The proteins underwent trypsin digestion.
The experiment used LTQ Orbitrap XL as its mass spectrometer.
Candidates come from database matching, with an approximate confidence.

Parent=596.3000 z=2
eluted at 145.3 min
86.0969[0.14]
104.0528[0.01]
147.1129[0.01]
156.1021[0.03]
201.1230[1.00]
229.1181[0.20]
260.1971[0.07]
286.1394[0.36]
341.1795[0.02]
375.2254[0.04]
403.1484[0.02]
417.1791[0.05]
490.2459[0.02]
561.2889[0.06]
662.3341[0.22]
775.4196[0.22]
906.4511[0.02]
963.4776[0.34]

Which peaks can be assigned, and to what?
147.11 y(1) | 260.20 y(2) | 375.23 y(3) | 490.25 y(4) | 561.29 y(5) | 662.33 y(6) | 775.42 y(7) | 906.45 y(8) | 963.48 y(9) | 229.12 b(2) | 286.14 b(3) | 417.18 b(4) | 201.12 a(2) | 403.15 internal TADD | 86.10 immonium L/I | 104.05 immonium M

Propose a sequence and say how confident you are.
DIGMITADDLK (prob. 0.90); DIGMITEGDLK (prob. 0.05)
The evidence is split between these peptides.